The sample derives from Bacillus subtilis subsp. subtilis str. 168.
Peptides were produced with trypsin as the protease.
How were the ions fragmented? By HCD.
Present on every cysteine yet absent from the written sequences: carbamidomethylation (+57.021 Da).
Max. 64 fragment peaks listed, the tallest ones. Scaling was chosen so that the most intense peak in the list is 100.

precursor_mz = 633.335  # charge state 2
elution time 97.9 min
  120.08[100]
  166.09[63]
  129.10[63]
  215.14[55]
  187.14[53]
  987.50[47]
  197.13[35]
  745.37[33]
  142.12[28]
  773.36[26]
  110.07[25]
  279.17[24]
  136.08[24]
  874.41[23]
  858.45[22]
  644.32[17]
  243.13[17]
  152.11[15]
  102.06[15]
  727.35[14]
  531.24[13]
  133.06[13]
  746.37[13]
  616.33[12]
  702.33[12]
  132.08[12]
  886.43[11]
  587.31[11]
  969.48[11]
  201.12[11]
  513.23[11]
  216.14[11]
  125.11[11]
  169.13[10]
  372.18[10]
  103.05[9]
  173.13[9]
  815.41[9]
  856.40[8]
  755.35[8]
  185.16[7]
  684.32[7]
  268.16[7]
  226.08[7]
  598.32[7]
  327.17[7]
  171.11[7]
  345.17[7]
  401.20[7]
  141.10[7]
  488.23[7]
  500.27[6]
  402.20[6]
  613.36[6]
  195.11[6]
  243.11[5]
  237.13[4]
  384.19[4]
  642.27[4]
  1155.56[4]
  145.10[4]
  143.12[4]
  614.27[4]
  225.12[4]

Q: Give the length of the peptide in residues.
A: 11 residues in total.

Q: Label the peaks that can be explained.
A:
- 166.09: y1 +F
- 279.17: y2 +I
- 215.14: b2 +LT
- 401.20: b4 +AD
- 488.23: b5 +S
- 616.33: b6 +K
- 745.37: b7 +E
- 858.45: b8 +I
- 987.50: b9 +E
- 197.13: b2-H2O
- 268.16: b3-H2O
- 598.32: b6-H2O
- 969.48: b9-H2O
- 187.14: a2
- 216.14: int(SK)
- 225.12: int(EI-H2O)
- 243.13: int(EI)
- 327.17: int(SKE-H2O)
- 345.17: int(SKE)
- 372.18: int(EIE)
- 402.20: int(ADSK)
- 500.27: int(KEIE)
- 102.06: E immonium
- 120.08: F immonium

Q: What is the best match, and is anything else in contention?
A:
1. LTADSKEIEIF: 0.99

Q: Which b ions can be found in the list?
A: b2, b4, b5, b6, b7, b8 and b9.

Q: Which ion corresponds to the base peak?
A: The ion F immonium gives the peak at m/z 120.08; it corresponds to the immonium ion of phenylalanine.

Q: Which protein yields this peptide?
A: Large ribosomal subunit protein uL23 (rplW, P42924), residues 83 to 93.

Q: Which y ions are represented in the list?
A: y1 and y2.